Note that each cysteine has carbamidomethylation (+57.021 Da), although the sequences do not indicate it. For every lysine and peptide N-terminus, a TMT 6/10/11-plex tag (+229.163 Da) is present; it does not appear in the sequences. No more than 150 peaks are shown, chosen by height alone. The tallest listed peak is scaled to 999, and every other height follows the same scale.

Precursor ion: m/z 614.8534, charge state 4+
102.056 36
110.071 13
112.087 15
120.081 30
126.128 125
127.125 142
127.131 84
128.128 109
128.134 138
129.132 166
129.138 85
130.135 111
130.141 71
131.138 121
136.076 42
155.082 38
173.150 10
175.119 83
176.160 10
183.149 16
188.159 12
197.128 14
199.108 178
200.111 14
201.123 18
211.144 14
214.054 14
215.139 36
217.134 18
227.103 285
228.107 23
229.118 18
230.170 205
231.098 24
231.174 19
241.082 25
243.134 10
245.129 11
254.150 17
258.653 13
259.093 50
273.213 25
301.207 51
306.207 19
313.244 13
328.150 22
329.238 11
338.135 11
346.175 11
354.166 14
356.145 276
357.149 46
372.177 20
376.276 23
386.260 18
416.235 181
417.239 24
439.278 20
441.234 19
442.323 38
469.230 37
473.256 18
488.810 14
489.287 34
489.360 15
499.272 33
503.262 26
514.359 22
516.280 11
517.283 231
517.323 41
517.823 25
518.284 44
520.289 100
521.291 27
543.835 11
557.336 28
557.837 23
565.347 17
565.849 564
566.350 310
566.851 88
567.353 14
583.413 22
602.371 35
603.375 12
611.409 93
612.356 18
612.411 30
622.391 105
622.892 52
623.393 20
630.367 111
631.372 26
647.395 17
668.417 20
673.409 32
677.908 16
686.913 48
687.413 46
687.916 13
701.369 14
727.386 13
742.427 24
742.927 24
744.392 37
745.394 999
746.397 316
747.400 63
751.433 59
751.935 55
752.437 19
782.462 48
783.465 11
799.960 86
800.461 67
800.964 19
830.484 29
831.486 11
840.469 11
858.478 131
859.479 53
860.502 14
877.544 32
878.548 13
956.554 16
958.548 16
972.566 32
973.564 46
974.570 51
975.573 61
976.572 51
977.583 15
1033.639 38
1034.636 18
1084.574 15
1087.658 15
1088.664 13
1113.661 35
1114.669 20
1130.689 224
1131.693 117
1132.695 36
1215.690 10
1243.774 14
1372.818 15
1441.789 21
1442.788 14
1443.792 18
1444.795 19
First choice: ADTLDLPEELPGVKPFTR
Reliability: very high
Other contenders: none close
Molecular formula: C106[13C]8H184N24[15N]2O33
Calculated monoisotopic mass: 2455.3728 Da
Intensity explained: 89%
Bonds covered: 15 of 17
Species: Mus musculus
Order taken from the database: P15-T17
Identified fragments:
y1 175.119
y4 520.289
y5 877.544
y5++ 439.278
y6++ 488.810
y7 1033.639
y7++ 517.323
y8 1130.689
y8++ 565.849
y9 1243.774
y9++ 622.391
y10 1372.818
y10++ 686.913
y11++ 751.433
y12++ 799.960
b1 301.207
b2 416.235
b3 517.283
b4 630.367
b5 745.394
b6 858.478
b8 1084.574
y4-NH3 503.262
y8-NH3 1113.661
y8-NH3++ 557.336
y10-H2O++ 677.908
y11-H2O++ 742.427
b3-H2O 499.272
b4-H2O 612.356
b5-H2O 727.386
b6-H2O 840.469
a1 273.213
a3 489.287
a4 602.371
a6 830.484
int PG 155.082
int LP-CO 183.149
int TL-H2O 197.128
int PE-CO 199.108
int LD-CO 201.123
int LP 211.144
int TL 215.139
int PF-CO 217.134
int PE 227.103
int LD 229.118
int EE-CO 231.098
int EE-H2O 241.082
int EL 243.134
int PF 245.129
int PGV 254.150
int EE 259.093
int PEE-H2O 338.135
int PFT 346.175
int EEL-H2O 354.166
int PEE 356.145
int EEL 372.177
int LPEE 469.230
int GVK 514.359
int PGVK 611.409
immonium E 102.056
immonium R-NH3 112.087
immonium F 120.081
cleaved tag 230.170
reporter ion 126.128
reporter ion 127.125
reporter ion 127.131
reporter ion 128.128
reporter ion 128.134
reporter ion 129.132
reporter ion 129.138
reporter ion 130.135
reporter ion 130.141
reporter ion 131.138
int PE-CO isotope 200.111
int PE isotope 228.107
cleaved tag isotope 231.174
int PEE isotope 357.149
b2 isotope 417.239
y7++ isotope 517.823
b3 isotope 518.284
y4 isotope 521.291
y8-NH3++ isotope 557.837
y8++ isotope 566.350
y8++ 2nd isotope 566.851
y8++ 3rd isotope 567.353
a4 isotope 603.375
int PGVK isotope 612.411
y9++ isotope 622.892
y9++ 2nd isotope 623.393
b4 isotope 631.372
y10++ isotope 687.413
y10++ 2nd isotope 687.916
y11-H2O++ isotope 742.927
b5 isotope 746.397
b5 2nd isotope 747.400
y11++ isotope 751.935
y11++ 2nd isotope 752.437
y12++ isotope 800.461
y12++ 2nd isotope 800.964
a6 isotope 831.486
b6 isotope 859.479
y5 isotope 878.548
y7 isotope 1034.636
y8-NH3 isotope 1114.669
y8 isotope 1131.693
y8 2nd isotope 1132.695

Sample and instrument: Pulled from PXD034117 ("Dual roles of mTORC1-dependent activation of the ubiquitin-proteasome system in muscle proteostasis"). Sample origin: Mus musculus. Sample details: material: skeletal muscle. Proteins were cut into peptides with trypsin. The data come from Q Exactive HF.